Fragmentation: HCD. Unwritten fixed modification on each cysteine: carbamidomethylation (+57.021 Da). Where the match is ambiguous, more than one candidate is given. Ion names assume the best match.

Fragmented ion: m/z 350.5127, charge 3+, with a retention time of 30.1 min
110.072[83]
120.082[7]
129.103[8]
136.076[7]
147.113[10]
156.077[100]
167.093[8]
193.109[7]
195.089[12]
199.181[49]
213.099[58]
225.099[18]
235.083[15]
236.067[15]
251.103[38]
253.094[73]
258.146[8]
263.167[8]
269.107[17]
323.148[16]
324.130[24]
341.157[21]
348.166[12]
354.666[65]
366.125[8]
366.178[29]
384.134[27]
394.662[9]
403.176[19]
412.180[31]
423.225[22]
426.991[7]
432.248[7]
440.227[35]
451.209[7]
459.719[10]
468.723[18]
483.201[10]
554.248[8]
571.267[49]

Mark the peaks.
y1+ +H = 156.077 | y2+ +G = 213.099 | y3+ +Q = 341.157 | y4+ +V = 440.227 | y5+ +M = 571.267 | y6++ +H = 354.666 | y7++ +D = 412.180 | y8++ +I = 468.723 | y2-H2O+ = 195.089 | y3-H2O+ = 323.148 | y3-NH3+ = 324.130 | y7-H2O++ = 403.176 | y8-H2O++ = 459.719 | a2+ = 199.181 | int(DH-CO) = 225.099 | int(DH) = 253.094 | int(HM) = 269.107 | int(IDH) = 366.178 | int(DHM) = 384.134 | int(DHMV) = 483.201 | Imm-H = 110.072

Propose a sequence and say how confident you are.
  LIDHMVQGH (0.99)

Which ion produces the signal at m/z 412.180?
The peak at m/z 412.180 comes from y7++, that is, the last 7 residues (DHMVQGH), charge 2+.